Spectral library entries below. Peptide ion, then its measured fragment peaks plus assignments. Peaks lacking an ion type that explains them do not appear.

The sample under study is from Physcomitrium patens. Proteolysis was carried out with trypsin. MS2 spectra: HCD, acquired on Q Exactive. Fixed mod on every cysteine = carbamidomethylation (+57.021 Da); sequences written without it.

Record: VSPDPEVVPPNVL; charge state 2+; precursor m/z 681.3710
(187.108,6) "b2"
(231.171,7) "y2"
(300.119,6) "internal-SPD"
(309.156,32) "internal-PPN"
(311.171,9) "internal-PNV"
(326.171,27) "internal-PEV"
(408.224,21) "internal-VPPN"
(425.240,16) "y4-NH3"
(439.183,11) "internal-PDPE"
(442.265,11) "y4"
(522.295,6) "y5-NH3"
(538.252,15) "internal-PDPEV"
(539.320,100) "y5"
(625.286,6) "b6"
(637.320,13) "internal-PDPEVV"
(706.342,3) "b7-H2O"
(724.353,13) "b7"
(823.425,10) "b8"
Confidence: 0.99